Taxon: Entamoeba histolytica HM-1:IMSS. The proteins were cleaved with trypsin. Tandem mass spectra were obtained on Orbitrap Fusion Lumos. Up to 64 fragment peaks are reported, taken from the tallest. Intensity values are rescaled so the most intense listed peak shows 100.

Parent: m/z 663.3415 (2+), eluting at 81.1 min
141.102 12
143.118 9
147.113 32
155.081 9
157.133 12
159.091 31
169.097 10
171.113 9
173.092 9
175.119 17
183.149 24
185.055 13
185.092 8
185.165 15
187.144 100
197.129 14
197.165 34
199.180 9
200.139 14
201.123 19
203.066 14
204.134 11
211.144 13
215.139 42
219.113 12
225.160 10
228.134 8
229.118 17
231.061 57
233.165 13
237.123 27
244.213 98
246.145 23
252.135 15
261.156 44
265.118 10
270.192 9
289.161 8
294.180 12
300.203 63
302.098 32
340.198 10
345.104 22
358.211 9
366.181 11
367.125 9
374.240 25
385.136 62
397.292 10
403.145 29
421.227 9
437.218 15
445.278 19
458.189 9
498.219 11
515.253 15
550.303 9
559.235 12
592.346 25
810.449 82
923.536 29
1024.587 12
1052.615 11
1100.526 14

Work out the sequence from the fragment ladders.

The neutral mass calculated from the precursor m/z 663.3415 and charge 2+ is 1324.668 Da.

Reading the y ions from the C-terminus, with water plus a proton (19.018) as the start:
y1 147.113: +128.095 = K
y2 204.134: +57.021 = G
y3 261.156: +57.022 = G
y4 374.240: +113.084 = L/I
y5 445.278: +71.038 = A
y6 592.346: +147.068 = F
y8 810.449: +218.103 = a gap that may be A + F (this step gives no order)
y9 923.536: +113.087 = L/I
y10 1024.587: +101.051 = T
Going from the last y ion to the whole peptide (MH+): 301.09 = a gap that may be D + W (this step gives no order)

Beginning at a proton (1.007), read the b ions from the N-terminus:
b2 231.061: +230.054 = possibly D + D
b3 302.098: +71.037 = A
b4 403.145: +101.047 = T

What the steps support is (230.054 Da)ATL(218.103 Da)FALGGK; they leave the rest open. I and L are not distinguished.

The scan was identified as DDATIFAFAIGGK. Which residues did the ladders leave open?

Gap 230.054 -> DD (230.054)
Gap 218.103 -> FA (218.106)
Its calculated mass is 1324.666 Da, and the precursor gives 1324.668.

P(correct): 0.99
Ions assigned: 147.113 y1, 203.066 a2, 204.134 y2, 228.134 IGG internal, 231.061 b2, 261.156 y3, 302.098 b3, 366.181 FAF internal, 374.240 y4, 385.136 b4-H2O, 403.145 b4, 437.218 FAFA internal, 445.278 y5, 498.219 b5-H2O, 592.346 y6, 810.449 y8, 923.536 y9, 1024.587 y10